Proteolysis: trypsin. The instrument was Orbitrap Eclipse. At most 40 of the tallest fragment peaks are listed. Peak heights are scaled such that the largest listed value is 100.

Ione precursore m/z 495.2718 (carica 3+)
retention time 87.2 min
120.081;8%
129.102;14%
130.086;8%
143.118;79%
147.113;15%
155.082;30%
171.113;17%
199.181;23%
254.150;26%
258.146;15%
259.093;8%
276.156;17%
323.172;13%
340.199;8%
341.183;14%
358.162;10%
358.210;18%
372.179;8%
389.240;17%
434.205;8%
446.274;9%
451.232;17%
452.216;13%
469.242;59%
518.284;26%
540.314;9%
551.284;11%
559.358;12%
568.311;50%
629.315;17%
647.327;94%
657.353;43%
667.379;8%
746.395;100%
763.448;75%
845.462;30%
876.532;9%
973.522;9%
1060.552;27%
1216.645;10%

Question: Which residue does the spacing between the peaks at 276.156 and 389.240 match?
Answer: A difference of 113.084 is observed; it matches leucine or isoleucine (L/I), residue mass 113.084.

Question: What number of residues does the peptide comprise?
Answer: 14 residues in total.

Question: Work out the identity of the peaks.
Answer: 147.113 y1+ +K; 276.156 y2+ +E; 389.240 y3+ +I; 518.284 y4+ +E; 647.327 y5+ +E; 746.395 y6+ +V; 845.462 y7+ +V; 973.522 y8+ +Q; 1060.552 y9+ +S; 1216.645 y11+ +GV; 657.353 y12++ +P; 171.113 b2+ +AV; 129.102 y1-H2O+; 130.086 y1-NH3+; 258.146 y2-H2O+; 629.315 y5-H2O+; 143.118 a2+; 155.082 int PG; 254.150 int VPG; 259.093 int EE; 341.183 int PGVS; 358.162 int VEE; 372.179 int EEI; 469.242 int PGVSQ; 568.311 int PGVSQV

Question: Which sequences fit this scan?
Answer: AVPGVSQVVEEIEK, probability 0.99
Probably co-isolated: LLGFLALSR (2+, m/z 495.31): 446.274 y4+; 559.358 y5+; 763.448 y7+; 876.532 y8+